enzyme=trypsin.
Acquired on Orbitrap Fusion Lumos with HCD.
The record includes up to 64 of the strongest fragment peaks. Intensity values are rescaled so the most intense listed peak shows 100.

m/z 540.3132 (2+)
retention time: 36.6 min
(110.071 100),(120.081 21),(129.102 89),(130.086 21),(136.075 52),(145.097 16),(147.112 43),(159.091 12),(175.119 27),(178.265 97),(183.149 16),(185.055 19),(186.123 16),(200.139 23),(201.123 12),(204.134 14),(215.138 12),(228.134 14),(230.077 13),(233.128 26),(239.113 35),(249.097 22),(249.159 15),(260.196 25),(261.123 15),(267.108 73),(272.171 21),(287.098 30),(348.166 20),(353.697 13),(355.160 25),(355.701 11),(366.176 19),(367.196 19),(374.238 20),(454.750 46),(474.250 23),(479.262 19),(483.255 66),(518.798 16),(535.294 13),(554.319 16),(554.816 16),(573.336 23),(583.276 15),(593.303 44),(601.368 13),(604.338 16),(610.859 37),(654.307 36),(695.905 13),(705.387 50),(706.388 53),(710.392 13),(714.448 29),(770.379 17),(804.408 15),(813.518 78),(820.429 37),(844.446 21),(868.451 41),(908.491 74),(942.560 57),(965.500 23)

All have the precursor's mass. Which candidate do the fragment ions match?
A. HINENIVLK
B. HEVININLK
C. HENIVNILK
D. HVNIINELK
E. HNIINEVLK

B
Count the b and y ions that match: 4 for A, 14 for B, 7 for C, 4 for D and 4 for E.

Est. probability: 99%
Fragment assignments: 147.112 -> y1+ | 260.196 -> y2+ | 374.238 -> y3+ | 601.368 -> y5+ | 714.448 -> y6+ | 813.518 -> y7+ | 942.560 -> y8+ | 267.108 -> b2+ | 366.176 -> b3+ | 479.262 -> b4+ | 593.303 -> b5+ | 706.388 -> b6+ | 353.697 -> b6++ | 820.429 -> b7+ | 129.102 -> y1-H2O+ | 130.086 -> y1-NH3+ | 249.097 -> b2-H2O+ | 348.166 -> b3-H2O+ | 239.113 -> a2+ | 110.071 -> immonium H